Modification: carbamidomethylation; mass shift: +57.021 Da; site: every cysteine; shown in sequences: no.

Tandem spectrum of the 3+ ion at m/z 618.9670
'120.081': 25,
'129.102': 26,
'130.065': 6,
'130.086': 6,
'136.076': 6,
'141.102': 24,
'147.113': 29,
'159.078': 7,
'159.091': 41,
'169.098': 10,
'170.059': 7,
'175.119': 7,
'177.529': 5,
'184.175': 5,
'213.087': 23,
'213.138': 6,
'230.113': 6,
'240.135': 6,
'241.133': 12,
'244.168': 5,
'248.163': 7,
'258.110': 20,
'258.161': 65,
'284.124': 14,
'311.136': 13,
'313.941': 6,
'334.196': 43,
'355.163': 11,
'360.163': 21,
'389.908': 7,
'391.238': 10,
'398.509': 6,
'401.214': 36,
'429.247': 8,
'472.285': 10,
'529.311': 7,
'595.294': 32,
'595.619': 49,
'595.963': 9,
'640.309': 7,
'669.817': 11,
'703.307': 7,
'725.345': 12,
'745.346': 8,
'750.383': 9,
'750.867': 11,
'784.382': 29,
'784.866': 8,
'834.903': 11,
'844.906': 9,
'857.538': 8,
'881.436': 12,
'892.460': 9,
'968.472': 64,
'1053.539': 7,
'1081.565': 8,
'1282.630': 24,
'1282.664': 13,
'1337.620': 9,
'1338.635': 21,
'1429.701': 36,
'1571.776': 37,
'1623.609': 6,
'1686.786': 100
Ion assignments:
ion	m/z
y1	147.113
y2	248.163
y7	881.436
y8	968.472
y9	1081.565
y11	1282.630
y12	1429.701
y13²⁺	750.867
y14	1571.776
y15	1686.786
y16³⁺	595.294
b2	169.098
b3	284.124
b4	355.163
y1-H2O	129.102
y1-NH3	130.086
y15-H2O²⁺	834.903
a2	141.102
DAA internal	258.110
immonium F	120.081
Matches:
#1 APDAAFSNISDKNEFTK, probability 99%
Mods: none
Matched intensity: 45%
Bonds covered: 11 of 16
Observed mass: 1853.879 Da

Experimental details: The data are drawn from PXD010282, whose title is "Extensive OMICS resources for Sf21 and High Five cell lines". The study covers Spodoptera frugiperda and Trichoplusia ni. Conditions of this sample: strain: High Five; material: cells; extract: tryptic peptides, high pH reversed-phase prefractionated; method: MaxQuant Andromeda peak list, HCD FTMS. Protease used: trypsin. The software merged each recognised isotope cluster into one peak at charge 1.